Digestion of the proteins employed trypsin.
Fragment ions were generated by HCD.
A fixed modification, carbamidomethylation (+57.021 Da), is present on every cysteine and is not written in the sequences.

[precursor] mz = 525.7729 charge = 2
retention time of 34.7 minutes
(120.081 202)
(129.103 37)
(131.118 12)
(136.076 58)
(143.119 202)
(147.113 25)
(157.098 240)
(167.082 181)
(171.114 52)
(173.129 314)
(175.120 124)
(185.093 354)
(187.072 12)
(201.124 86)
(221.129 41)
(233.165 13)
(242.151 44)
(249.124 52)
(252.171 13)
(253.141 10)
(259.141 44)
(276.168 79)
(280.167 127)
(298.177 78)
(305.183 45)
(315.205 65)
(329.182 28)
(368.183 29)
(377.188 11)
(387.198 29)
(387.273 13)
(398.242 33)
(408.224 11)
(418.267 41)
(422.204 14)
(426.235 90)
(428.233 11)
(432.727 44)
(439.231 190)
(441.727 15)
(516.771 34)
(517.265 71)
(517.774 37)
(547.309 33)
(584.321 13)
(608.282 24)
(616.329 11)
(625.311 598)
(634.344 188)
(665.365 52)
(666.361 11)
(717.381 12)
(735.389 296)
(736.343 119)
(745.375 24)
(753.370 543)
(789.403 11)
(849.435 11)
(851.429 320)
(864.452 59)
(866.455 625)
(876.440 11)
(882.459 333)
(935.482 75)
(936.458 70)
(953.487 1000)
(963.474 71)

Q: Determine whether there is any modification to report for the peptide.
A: No.

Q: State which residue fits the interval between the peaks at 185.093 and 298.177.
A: With a residue mass of 113.084, leucine or isoleucine (L/I) matches the gap of 113.084.

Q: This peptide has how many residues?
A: 8 amino acid residues.

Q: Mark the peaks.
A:
y1	175.120
y2	276.168
y3	439.231
y4	625.311
y5	753.370
y5^2	377.188
y6	866.455
y7	953.487
b2	185.093
b3	298.177
b4	426.235
y2-NH3	259.141
y3-NH3	422.204
y4-NH3	608.282
y5-NH3	736.343
y5-H2O^2	368.183
y6-NH3	849.435
y7-H2O	935.482
y7-NH3	936.458
b2-H2O	167.082
b3-H2O	280.167
b4-H2O	408.224
a2	157.098
a4	398.242
prec-H2O^2	516.771
prec-NH3^2	517.265
int. SL-CO	173.129
int. SL	201.124
int. LQ	242.151
int. SLQ	329.182
int. LQW	428.233
imm. Y	136.076

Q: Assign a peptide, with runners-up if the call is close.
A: PSLQWYTR (almost certain, 99%)

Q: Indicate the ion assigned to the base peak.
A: It is y7 at m/z 953.487: the last 7 residues (SLQWYTR), charge 1+.

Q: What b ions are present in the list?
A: b2, b3 and b4.